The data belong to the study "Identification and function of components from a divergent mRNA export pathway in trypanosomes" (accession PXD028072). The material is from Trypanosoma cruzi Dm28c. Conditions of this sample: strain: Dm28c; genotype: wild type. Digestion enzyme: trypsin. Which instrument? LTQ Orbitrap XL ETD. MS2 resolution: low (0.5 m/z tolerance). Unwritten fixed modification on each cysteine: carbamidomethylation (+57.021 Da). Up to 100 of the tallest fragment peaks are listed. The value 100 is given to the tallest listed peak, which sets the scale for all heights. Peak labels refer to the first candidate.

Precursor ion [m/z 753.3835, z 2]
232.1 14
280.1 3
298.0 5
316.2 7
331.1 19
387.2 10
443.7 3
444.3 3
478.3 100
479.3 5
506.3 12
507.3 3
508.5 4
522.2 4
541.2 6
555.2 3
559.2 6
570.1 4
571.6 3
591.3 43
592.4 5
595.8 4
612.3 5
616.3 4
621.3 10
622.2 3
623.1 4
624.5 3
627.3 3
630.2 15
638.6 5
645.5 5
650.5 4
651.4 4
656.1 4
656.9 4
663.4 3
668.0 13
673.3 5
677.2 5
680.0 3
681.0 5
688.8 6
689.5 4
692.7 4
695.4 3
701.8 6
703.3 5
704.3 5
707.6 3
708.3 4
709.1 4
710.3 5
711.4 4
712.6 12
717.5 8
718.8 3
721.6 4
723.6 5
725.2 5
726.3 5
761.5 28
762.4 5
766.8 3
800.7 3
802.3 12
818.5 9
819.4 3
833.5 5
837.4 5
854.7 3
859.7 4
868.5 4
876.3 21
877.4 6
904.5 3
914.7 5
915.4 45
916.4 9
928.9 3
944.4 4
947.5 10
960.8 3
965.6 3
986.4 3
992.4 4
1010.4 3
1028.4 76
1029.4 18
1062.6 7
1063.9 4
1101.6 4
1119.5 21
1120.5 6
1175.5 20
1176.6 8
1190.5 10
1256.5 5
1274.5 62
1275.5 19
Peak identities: y2 +GR 232.1; y3 +V 331.1; y4 +F 478.3; y5 +L 591.3; y6 +L 704.3; y7 +G 761.5; y8 +D 876.3; y9 +A 947.5; y11 +GD 1119.5; y12 +A 1190.5; b3 +(+42.01)-SSV 316.2; b4 +A 387.2; b5 +G 444.3; b6 +D 559.2; b7 +A 630.2; b9 +DG 802.3; b10 +L 915.4; b11 +L 1028.4; b12 +F 1175.5; b13 +V 1274.5; b3-18 298.0; b6-18 541.2; b11-18 1010.4; b13-18 1256.5; y4 isotope 479.3; y5 isotope 592.4; y7 isotope 762.4; y8 isotope 877.4; b10 isotope 916.4; b11 isotope 1029.4; y11 isotope 1120.5; b12 isotope 1176.6; b13 isotope 1275.5
Best match: (+42.01)-SSVAGDADGLLFVGR, probability 0.99
Modified residues: acetylation on the N-terminus
Intensity explained: 67%
Backbone bonds with an ion: 11 of 14
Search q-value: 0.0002
Residues whose order the peaks leave open: S1-V3, G14-R15